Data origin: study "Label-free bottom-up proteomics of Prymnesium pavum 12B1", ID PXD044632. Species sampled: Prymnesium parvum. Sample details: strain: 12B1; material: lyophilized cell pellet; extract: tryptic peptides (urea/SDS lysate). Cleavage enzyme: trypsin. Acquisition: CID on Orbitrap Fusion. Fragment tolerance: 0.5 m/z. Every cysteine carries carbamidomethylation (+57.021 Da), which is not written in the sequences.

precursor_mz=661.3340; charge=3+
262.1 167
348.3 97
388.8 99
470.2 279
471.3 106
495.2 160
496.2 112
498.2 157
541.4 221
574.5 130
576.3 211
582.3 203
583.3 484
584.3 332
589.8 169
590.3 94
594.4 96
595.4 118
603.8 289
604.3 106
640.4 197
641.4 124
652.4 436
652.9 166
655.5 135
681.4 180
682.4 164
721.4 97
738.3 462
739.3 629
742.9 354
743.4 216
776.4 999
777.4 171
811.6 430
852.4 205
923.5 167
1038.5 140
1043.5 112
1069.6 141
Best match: FNVHGGSLSIGHPFGATGAR
Probability: 90%
Mods: none; Formula: C88H132N28O25; Share of listed intensity explained: 46%; Backbone bonds with an ion: 6 of 19; Species: Prymnesium parvum; Stretches of unproven order: F1-N2, G5-G11, F14-R20
Peak annotations: 776.4 y8, 388.8 y8(2+), 742.9 y16(2+), 811.6 y17(2+), 541.4 y17(3+), 574.5 y18(3+), 262.1 b2, 498.2 b4, 1069.6 b11, 603.8 b12(2+), 652.4 b13(2+), 681.4 b7-H2O, 470.2 a4, 655.5 precursor-H2O(3+), 777.4 y8 13C